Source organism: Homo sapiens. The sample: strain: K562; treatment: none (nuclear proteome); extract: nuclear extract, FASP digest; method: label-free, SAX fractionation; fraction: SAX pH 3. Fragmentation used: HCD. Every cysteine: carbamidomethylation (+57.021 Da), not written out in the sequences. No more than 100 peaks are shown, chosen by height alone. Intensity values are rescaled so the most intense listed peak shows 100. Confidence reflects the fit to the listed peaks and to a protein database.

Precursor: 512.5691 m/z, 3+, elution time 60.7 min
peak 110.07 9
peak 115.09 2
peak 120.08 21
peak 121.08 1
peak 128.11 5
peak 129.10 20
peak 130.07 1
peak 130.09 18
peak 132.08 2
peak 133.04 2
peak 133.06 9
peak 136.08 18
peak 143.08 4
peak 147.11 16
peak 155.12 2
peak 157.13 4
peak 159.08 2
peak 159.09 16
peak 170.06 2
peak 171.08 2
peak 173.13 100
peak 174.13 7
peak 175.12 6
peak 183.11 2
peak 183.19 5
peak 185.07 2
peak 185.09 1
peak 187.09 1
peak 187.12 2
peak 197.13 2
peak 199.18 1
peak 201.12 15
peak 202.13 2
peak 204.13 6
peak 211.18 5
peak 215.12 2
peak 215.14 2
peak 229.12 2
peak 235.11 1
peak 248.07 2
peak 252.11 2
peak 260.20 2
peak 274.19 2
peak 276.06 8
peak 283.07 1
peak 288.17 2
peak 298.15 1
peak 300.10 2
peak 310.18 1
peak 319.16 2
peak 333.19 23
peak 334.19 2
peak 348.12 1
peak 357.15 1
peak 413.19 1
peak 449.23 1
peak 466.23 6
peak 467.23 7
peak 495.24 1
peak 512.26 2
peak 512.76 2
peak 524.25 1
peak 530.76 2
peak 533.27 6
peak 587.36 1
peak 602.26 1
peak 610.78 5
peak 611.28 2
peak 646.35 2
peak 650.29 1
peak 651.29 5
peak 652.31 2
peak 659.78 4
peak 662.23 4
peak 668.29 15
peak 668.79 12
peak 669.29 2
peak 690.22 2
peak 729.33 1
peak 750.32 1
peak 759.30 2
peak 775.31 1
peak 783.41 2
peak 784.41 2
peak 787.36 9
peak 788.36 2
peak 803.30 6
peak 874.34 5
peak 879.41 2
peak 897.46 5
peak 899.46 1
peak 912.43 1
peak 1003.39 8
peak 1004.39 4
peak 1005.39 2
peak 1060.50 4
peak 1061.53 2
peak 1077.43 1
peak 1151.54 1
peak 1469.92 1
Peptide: SLDCYNHLAEWK (0.99)
Formula: C68H98N18O21S | Theoretical neutral mass: 1534.6875 Da | Share of listed intensity explained: 62% | Organism: Homo sapiens | Observed mass: 1534.685 Da
Peak annotations: {"147.11": "y1", "333.19": "y2", "533.27": "y4", "646.35": "y5", "783.41": "y6", "897.46": "y7", "449.23": "y7(2+)", "530.76": "y8(2+)", "610.78": "y9(2+)", "668.29": "y10(2+)", "201.12": "b2", "129.10": "y1-H2O", "130.09": "y1-NH3", "659.78": "y10-NH3(2+)", "183.11": "b2-H2O", "173.13": "a2", "229.12": "int. LD", "248.07": "int. DC-CO", "252.11": "int. NH", "276.06": "int. DC", "110.07": "H immonium", "133.04": "C(cam) immonium", "136.08": "Y immonium", "159.09": "W immonium", "174.13": "a2+i", "202.13": "b2+i", "334.19": "y2+i", "611.28": "y9(2+)+i", "668.79": "y10(2+)+i", "669.29": "y10(2+)+2i", "784.41": "y6+i"}